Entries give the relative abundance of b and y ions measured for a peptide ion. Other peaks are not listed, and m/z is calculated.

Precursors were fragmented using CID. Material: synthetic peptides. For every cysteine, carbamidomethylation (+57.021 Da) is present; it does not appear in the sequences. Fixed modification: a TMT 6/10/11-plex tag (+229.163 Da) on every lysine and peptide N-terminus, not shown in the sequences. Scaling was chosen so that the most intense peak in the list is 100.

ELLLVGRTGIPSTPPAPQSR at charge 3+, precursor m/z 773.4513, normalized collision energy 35
x:262.151; rel:1; id:y2
x:328.180; rel:2; id:y6^2+
x:359.213; rel:27; id:b1
x:376.706; rel:18; id:y7^2+
x:427.230; rel:6; id:y8^2+
x:472.297; rel:26; id:b2
x:487.262; rel:17; id:y4
x:505.832; rel:16; id:b7^2+
x:519.272; rel:5; id:y10^2+
x:556.355; rel:5; id:b8^2+
x:558.299; rel:7; id:y5
x:575.814; rel:3; id:y11^2+
x:584.866; rel:24; id:b9^2+
x:585.381; rel:52; id:b3
x:641.408; rel:70; id:b10^2+
x:654.849; rel:1; id:y13^2+
x:655.352; rel:30; id:y6
x:689.935; rel:11; id:b11^2+
x:698.465; rel:49; id:b4
x:732.900; rel:5; id:y14^2+
x:733.451; rel:26; id:b12^2+
x:752.405; rel:100; id:y7
x:761.410; rel:36; id:y15^2+
x:783.974; rel:19; id:b13^2+
x:797.533; rel:31; id:b5
x:810.944; rel:25; id:y16^2+
x:832.501; rel:7; id:b14^2+
x:853.453; rel:14; id:y8
x:854.555; rel:15; id:b6
x:867.487; rel:48; id:y17^2+
x:881.027; rel:12; id:b15^2+
x:916.546; rel:53; id:b16^2+
x:924.029; rel:56; id:y18^2+
x:940.485; rel:12; id:y9
x:965.072; rel:1; id:b17^2+
x:980.571; rel:85; id:y19^2+
x:1010.656; rel:2; id:b7
x:1029.101; rel:8; id:b18^2+
x:1037.537; rel:100; id:y10
x:1072.617; rel:18; id:b19^2+
x:1150.621; rel:5; id:y11
x:1168.725; rel:6; id:b9
x:1207.643; rel:10; id:y12
x:1281.809; rel:26; id:b10
x:1308.691; rel:14; id:y13
x:1465.894; rel:1; id:b12
x:1566.942; rel:8; id:b13

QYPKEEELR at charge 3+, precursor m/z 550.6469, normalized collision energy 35
x:175.119; rel:4; id:y1
x:288.203; rel:30; id:y2
x:358.229; rel:5; id:b1
x:417.246; rel:4; id:y3
x:488.305; rel:6; id:b4^2+
x:521.292; rel:4; id:b2
x:552.826; rel:1; id:b5^2+
x:565.324; rel:5; id:y7^2+
x:617.348; rel:20; id:b6^2+
x:618.345; rel:5; id:b3
x:646.856; rel:8; id:y8^2+
x:681.869; rel:100; id:b7^2+
x:738.411; rel:6; id:b8^2+

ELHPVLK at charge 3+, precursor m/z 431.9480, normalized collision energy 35
x:305.182; rel:11; id:b3^2+
x:343.244; rel:100; id:y4^2+
x:353.708; rel:7; id:b4^2+
x:359.213; rel:7; id:b1
x:376.276; rel:16; id:y1
x:403.242; rel:33; id:b5^2+
x:459.784; rel:7; id:b6^2+
x:468.316; rel:5; id:y6^2+
x:472.297; rel:8; id:b2
x:489.360; rel:67; id:y2
x:588.428; rel:8; id:y3
x:609.356; rel:56; id:b3
x:685.481; rel:8; id:y4